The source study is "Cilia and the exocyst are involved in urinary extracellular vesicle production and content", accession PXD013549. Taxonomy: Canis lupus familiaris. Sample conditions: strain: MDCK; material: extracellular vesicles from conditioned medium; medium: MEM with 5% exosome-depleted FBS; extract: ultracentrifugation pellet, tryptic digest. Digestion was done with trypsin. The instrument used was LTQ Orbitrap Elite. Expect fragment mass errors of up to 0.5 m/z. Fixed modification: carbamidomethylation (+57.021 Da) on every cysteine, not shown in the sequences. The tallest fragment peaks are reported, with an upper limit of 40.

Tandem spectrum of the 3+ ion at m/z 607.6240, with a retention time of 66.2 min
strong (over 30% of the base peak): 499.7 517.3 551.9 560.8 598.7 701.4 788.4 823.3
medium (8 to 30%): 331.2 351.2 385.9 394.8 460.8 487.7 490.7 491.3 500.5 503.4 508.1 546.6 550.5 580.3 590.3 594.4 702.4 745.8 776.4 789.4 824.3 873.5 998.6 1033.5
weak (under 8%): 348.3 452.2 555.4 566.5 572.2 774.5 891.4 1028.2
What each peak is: y3 +GVR = 331.2, y6 +PCL = 701.4, y6 2+ = 351.2, y7 +S = 788.4, y7 2+ = 394.8, y9 +PL = 998.6, y9 2+ = 499.7, b5 = 580.3, b6 2+ +D = 348.3, b7 +Q = 823.3, b8 2+ +P = 460.8, b9 +L = 1033.5, b9 2+ = 517.3, b10 2+ +S = 560.8, b13 2+ +PCL = 745.8, b14 2+ +G = 774.5, b10-H2O 2+ = 551.9, y6 M+1 = 702.4, y7 M+1 = 789.4, b7 M+1 = 824.3
Possible identities:
* HQGPCDQPLSPCLGVR, probability 0.99
Calculated mass: 1819.8458 Da
Error: +2.4 ppm
Explained intensity: 73%
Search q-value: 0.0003